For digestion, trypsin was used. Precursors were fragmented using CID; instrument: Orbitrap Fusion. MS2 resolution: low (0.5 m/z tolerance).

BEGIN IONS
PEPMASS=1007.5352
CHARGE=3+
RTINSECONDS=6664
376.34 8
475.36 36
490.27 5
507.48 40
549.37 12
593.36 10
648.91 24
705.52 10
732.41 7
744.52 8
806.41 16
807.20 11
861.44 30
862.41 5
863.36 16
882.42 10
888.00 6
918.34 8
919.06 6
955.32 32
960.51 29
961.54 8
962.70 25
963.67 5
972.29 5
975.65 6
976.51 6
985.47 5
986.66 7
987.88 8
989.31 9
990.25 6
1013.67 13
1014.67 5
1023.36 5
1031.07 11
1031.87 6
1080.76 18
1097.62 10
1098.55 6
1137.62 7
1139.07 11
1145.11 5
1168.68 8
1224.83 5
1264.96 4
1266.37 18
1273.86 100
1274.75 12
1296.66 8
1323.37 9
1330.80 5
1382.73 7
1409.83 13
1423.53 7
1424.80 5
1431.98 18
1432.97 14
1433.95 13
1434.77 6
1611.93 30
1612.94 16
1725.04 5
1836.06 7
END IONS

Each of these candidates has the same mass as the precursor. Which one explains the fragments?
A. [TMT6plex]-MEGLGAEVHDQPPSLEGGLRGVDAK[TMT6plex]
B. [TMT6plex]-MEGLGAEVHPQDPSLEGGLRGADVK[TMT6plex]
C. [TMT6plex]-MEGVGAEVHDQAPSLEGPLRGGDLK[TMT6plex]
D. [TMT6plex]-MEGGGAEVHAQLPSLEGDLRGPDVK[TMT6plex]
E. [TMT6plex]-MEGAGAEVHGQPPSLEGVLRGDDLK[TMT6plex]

Candidate D.

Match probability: 99%
Interpreted peaks: 376.34: y1+, 475.36: y2+, 490.27: b2+, 507.48: y7++, 549.37: b9++, 593.36: y9++, 648.91: b11++, 705.52: b12++, 732.41: b6+, 744.52: y5+, 806.41: y13++, 861.44: b7+, 862.41: b7+ 13C, 863.36: y14++, 918.34: b16++ or y15-H2O++, 960.51: b8+, 961.54: b8+ 13C, 962.70: y16++, 1013.67: y7+, 1014.67: y7+ 13C, 1031.07: y17++, 1080.76: y18++, 1097.62: b9+, 1098.55: b9+ 13C, 1139.07: b20++, 1145.11: y19++, 1266.37: y23++, 1273.86: b23++, 1296.66: b11+, 1323.37: b24++, 1330.80: y24++, 1409.83: b12+ or y11-H2O+, 1611.93: y13+, 1612.94: y13+ 13C, 1725.04: y14+